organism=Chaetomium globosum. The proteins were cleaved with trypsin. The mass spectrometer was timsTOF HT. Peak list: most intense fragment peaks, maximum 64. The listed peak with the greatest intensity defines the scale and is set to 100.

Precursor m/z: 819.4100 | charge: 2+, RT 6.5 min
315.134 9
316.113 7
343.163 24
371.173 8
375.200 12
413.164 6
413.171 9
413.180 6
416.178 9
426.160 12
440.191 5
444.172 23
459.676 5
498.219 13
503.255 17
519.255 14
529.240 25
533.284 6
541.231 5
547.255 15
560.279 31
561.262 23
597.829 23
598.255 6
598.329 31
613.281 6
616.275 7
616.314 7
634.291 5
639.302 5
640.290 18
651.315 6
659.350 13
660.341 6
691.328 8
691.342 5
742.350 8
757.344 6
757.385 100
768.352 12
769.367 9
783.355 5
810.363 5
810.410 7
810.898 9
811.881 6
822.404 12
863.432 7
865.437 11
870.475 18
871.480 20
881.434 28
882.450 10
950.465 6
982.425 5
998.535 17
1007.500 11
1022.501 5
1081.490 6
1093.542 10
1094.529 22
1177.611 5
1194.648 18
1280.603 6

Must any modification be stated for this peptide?
No, there is none to report.

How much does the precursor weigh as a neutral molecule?
From (m/z − 1.00728) × 2 we get 1636.805 Da.

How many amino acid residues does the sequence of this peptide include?
Length: 16 residues.

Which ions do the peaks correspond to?
y3 (375.200), y5 (561.262), y6 (660.341), y7 (757.385), y8 (870.475), y9 (998.535), y11 (1194.648), y11++ (597.829), b4 (315.134), b5 (444.172), b6 (541.231), b7 (640.290), b8 (768.352), b9 (881.434), y11-NH3 (1177.611), b5-H2O (426.160), b9-H2O (863.432), a5 (416.178), precursor-H2O++ (810.410), precursor-NH3++ (810.898), internal GEE (316.113), internal GEEP (413.171), y11++ M+1 (598.329), y8 M+1 (871.480)

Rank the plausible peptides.
AGGEEPVQLPVGEEAR - 99%